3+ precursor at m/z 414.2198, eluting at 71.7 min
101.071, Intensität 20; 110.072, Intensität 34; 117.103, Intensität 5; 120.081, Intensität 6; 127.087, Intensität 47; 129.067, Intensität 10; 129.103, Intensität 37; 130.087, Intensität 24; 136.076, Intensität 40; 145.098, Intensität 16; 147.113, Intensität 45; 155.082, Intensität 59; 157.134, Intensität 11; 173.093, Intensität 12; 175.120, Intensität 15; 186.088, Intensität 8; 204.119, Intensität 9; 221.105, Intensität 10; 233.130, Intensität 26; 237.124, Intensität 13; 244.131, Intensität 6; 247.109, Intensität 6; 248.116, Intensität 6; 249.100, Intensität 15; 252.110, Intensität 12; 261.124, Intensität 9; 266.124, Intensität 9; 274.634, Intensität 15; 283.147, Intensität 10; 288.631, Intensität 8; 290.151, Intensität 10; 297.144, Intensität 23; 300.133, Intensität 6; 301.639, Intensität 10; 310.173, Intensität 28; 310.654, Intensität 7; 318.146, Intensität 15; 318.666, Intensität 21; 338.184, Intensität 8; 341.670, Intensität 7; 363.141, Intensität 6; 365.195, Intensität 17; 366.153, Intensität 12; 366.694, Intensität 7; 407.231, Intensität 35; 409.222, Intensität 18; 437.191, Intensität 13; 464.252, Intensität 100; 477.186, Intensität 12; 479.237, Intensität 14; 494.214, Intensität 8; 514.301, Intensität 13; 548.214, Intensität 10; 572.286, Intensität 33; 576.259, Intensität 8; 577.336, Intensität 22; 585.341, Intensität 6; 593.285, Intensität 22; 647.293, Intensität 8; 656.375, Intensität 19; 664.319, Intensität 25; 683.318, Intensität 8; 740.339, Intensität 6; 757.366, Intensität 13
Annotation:
* 101.071 = immonium Q
* 110.072 = immonium H
* 127.087 = GP-CO internal
* 129.103 = y(1)-H2O
* 130.087 = y(1)-NH3
* 136.076 = immonium Y
* 147.113 = y(1)
* 155.082 = GP internal
* 186.088 = NA internal
* 204.119 = y(3) 2+
* 233.130 = PY-CO internal
* 252.110 = HN internal
* 261.124 = PY internal
* 266.124 = QH internal
* 288.631 = b(5)-NH3 2+
* 297.144 = b(5) 2+
* 300.133 = NNA internal
* 318.146 = GPY internal
* 365.195 = b(3)
* 366.153 = HNN internal
* 407.231 = y(3)
* 437.191 = HNNA internal
* 464.252 = y(4)
* 479.237 = b(4)
* 494.214 = QHNN internal
* 576.259 = b(5)-NH3
* 577.336 = y(5)
* 593.285 = b(5)
* 647.293 = b(6)-NH3
* 664.319 = b(6)
Likeliest peptide: VQHNNAIGPYK
Est. probability: 99%
Modified residues: none
Error: +1.2 ppm
Explained intensity: 64%
Bonds covered: 7 of 10
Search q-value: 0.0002

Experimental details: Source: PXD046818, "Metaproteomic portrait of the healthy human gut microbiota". Conditions of this sample: organism: human gut metagenome; material: feces; clinical group: healthy. For digestion, trypsin was used. Precursors were fragmented using HCD; instrument: orbitrap.